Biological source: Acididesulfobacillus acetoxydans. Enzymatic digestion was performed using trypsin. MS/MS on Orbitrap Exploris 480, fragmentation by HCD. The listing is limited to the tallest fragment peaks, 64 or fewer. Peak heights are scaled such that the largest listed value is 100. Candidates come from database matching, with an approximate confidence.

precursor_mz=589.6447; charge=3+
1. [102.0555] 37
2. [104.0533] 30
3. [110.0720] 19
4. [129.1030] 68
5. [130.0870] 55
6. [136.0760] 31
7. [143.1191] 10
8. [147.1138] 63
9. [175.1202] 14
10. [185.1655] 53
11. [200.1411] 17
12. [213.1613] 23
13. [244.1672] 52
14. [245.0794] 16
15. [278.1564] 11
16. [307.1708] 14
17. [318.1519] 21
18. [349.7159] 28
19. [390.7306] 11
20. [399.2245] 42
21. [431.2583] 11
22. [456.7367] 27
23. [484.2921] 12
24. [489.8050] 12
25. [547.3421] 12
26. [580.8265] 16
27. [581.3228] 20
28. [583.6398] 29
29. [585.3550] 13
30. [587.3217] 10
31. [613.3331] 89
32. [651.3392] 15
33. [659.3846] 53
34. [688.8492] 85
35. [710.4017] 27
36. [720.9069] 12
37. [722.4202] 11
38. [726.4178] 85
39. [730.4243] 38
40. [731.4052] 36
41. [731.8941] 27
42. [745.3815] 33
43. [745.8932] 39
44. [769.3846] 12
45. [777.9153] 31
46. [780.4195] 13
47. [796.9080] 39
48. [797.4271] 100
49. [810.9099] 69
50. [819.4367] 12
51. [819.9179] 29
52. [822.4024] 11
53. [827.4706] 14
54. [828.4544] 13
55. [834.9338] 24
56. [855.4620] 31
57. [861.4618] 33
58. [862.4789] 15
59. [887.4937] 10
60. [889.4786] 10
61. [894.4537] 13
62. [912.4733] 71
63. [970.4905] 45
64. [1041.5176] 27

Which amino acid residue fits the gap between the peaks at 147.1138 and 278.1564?
The two peaks differ by 131.0426; this matches methionine (M), residue mass 131.0405.

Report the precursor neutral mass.
The expression (m/z − 1.00728) × 3 evaluates to 1765.912 Da.

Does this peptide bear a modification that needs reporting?
Negative.

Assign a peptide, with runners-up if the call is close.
{"VIRDELEDSYRLMK": 0.99}

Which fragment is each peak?
147.11 y_1 | 278.16 y_2 | 547.34 y_4 | 710.40 y_5 | 399.22 y_6^2 | 912.47 y_7 | 456.74 y_7^2 | 1041.52 y_8 | 213.16 b_2 | 484.29 b_4 | 613.33 b_5 | 307.17 b_5^2 | 726.42 b_6 | 855.46 b_7 | 970.49 b_8 | 688.85 b_11^2 | 745.38 b_12^2 | 810.91 b_13^2 | 129.10 y_1-H2O | 130.09 y_1-NH3 | 780.42 y_6-NH3 | 894.45 y_7-H2O | 769.38 y_12-NH3^2 | 185.17 a_2 | 827.47 a_7 | 583.64 precursor-H2O^3 | 245.08 DE internal | 102.06 immonium E | 104.05 immonium M | 136.08 immonium Y
Probable second peptide in the scan: GIM(+15.99)MAGGGSLLR, charge 2, m/z 589.81; its peaks: 175.12 y_1 | 318.15 b_3 | 659.38 y_7 | 730.42 y_8 | 861.46 y_9